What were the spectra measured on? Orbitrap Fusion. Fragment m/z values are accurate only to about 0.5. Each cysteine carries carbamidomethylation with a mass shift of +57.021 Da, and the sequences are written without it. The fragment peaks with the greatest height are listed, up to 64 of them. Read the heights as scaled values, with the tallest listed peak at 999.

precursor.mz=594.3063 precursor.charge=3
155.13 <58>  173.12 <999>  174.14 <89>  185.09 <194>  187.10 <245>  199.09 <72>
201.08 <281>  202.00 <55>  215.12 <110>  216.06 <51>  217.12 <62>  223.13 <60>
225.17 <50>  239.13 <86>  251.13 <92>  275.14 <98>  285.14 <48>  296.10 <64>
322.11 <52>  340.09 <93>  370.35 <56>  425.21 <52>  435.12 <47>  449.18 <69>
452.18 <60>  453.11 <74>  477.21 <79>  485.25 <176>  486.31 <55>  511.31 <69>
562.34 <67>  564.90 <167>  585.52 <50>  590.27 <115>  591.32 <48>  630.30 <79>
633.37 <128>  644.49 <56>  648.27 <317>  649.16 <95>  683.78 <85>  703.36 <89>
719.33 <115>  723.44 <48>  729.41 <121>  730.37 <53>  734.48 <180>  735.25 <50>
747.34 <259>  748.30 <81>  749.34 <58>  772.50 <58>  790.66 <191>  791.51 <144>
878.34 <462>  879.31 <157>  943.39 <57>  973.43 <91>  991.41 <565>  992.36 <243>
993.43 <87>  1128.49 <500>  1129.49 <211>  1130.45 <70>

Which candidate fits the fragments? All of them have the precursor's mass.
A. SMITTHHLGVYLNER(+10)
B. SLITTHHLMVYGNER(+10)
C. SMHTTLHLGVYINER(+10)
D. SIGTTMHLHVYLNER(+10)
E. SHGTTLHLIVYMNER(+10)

Best fit: B

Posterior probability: 0.99
Fragment annotation:
- a(2)+, 173.12
- y(1)+, 185.09
- b(2)+, 201.08
- y(4)+, 485.25
- y(4)+ M+1, 486.31
- y(9)++, 564.90
- y(5)-H2O+, 630.30
- y(10)++, 633.37
- y(5)+, 648.27
- y(5)+ M+1, 649.16
- y(11)++, 683.78
- y(6)-H2O+, 729.41
- y(12)++ or b(13)++, 734.48
- y(6)+, 747.34
- y(6)+ M+1, 748.30
- y(7)+, 878.34
- y(7)+ M+1, 879.31
- y(8)-H2O+, 973.43
- y(8)+, 991.41
- y(8)+ M+1, 992.36
- y(9)+, 1128.49
- y(9)+ M+1, 1129.49